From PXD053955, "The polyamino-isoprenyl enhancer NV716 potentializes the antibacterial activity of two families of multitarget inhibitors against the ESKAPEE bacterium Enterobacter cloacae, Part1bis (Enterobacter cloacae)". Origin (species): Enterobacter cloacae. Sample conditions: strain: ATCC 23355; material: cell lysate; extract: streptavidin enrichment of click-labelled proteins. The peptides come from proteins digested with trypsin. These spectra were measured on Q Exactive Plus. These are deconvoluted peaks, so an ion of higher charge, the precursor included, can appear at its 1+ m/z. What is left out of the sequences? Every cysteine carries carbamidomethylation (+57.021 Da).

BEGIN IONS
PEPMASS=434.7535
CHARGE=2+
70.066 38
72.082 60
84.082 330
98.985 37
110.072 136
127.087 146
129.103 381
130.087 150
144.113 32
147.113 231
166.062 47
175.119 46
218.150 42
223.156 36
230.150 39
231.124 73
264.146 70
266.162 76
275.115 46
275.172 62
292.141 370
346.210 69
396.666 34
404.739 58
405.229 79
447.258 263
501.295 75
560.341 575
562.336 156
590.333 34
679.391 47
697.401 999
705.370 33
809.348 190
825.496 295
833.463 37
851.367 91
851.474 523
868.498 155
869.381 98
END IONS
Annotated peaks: 147.113 y(1)+, 218.150 y(2)+, 275.172 y(3)+, 346.210 y(4)+, 447.258 y(5)+, 560.341 y(6)+, 697.401 y(7)+, 129.103 y(1)-H2O+, 130.087 y(1)-NH3+, 679.391 y(7)-H2O+, 292.141 b(2)-NH3+, 405.229 b(3)-NH3+, 705.370 b(7)-NH3+, 144.113 a(1)+, 868.498 precursor+, 84.082 K-NH3 immonium, 110.072 H immonium
Top candidate: K(+43.01)HITAGAK
Estimated confidence: likely
Runners-up: (+43.01)-KHITAGAK, unlikely
These differ only in where the modification sits.